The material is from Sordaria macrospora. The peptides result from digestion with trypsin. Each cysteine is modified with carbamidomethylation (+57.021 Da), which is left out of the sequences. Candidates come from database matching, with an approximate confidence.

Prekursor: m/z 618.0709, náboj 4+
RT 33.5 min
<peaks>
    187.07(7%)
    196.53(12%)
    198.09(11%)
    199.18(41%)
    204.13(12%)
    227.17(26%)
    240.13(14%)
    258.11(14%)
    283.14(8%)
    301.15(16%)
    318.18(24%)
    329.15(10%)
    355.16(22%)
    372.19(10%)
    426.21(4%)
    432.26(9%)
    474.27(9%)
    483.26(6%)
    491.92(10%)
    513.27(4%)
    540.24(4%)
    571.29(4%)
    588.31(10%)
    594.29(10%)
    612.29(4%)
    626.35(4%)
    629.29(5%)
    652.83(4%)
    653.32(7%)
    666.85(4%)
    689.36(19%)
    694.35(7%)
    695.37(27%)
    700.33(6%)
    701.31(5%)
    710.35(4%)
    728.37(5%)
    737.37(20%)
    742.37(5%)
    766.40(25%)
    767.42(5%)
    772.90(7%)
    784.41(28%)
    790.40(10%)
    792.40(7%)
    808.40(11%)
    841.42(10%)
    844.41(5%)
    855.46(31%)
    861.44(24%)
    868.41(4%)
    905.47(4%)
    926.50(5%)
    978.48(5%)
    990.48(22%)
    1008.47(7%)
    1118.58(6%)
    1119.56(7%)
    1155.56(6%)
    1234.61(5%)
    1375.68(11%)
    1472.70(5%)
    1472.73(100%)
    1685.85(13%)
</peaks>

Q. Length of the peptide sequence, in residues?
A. Length: 27 residues.

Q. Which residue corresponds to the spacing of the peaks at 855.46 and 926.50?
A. gap=71.04; residue=alanine (A); residue mass=71.04

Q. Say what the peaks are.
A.
y2 +GK: 204.13
y3 +N: 318.18
y5 +GV: 474.27
y6 +N: 588.31
y7 +T: 689.36
y8 +T: 790.40
y9 +A: 861.44
y10 +E: 990.48
y11 +K: 1118.58
y13²⁺ +AD: 652.83
y14 +A: 1375.68
y15 +P: 1472.73
y18 +AAA: 1685.85
b2 +LL: 227.17
b7: 626.35
b9 +SA: 784.41
b10 +A: 855.46
b11 +A: 926.50
y3-NH3: 301.15
y6-NH3: 571.29
y9-NH3: 844.41
b8-H2O: 695.37
b9-H2O: 766.40
a2: 199.18
int. GE: 187.07
int. AAP: 240.13
int. AGE: 258.11
int. AGEA: 329.15
int. PAAD: 355.16
int. TNGV: 372.19
int. PAADK: 483.26

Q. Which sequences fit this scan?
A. LLAGEAASAAAAPAADKEATTNGVNGK (confident)

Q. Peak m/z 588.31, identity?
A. The signal at m/z 588.31 corresponds to y6, namely the last 6 residues (NGVNGK), charge 1+.

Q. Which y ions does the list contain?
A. y2, y3, y5, y6, y7, y8, y9, y10, y11, y13, y14, y15 and y18.

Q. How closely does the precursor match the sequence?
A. Error +1.5 ppm vs. calculated m/z 618.0700.

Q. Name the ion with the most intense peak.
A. The peak at m/z 1472.73 comes from y15, that is, the last 15 residues (PAADKEATTNGVNGK), charge 1+.